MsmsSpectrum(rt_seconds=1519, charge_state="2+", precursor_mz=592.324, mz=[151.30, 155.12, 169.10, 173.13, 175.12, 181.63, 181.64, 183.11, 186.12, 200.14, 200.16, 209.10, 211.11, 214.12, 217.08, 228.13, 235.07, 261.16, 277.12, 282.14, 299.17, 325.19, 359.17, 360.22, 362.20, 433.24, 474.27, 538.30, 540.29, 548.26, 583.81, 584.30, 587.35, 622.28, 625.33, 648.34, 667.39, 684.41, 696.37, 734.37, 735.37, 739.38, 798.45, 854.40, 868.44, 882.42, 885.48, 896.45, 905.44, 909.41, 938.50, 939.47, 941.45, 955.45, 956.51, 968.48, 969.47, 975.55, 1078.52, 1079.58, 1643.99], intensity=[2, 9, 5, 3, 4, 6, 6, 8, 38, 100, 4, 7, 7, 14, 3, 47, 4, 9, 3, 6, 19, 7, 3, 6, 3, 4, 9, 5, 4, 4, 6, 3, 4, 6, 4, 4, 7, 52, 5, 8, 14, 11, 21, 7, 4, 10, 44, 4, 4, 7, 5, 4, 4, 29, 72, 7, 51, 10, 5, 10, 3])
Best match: NLASNPLNVNK
How sure: 99%
Runners-up: none
Elemental formula: C50H86N16O17; Theoretical neutral mass: 1182.6357 Da; Matched intensity: 63%; Cleavages seen: 8 of 10; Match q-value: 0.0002; Source protein: Protein MAM3 (MAM3, Q12296); Location: 490-500; Organism: Saccharomyces cerevisiae; Stretches of unproven order: N1-L2, N10-K11
Ion assignments:
261.16 → y2
360.22 → y3
474.27 → y4
587.35 → y5
684.41 → y6
798.45 → y7
885.48 → y8
956.51 → y9
228.13 → b2
299.17 → b3
667.39 → y6-NH3
868.44 → y8-NH3
938.50 → y9-H2O
939.47 → y9-NH3
211.11 → b2-NH3
282.14 → b3-NH3
200.14 → a2
583.81 → parent-NH3++
186.12 → int(NV-CO)
214.12 → int(NV)
325.19 → int(NPL)
538.30 → int(PLNVN)

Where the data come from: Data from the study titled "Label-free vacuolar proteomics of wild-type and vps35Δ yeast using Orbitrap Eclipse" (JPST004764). Sampled organism(s): Saccharomyces cerevisiae. Recorded for this sample: strain: BY4741; material: isolated vacuoles; genotype: vps35 deletion; time: stationary phase. The proteins were cleaved with trypsin. The instrument was Orbitrap Eclipse, and the fragmentation method was HCD.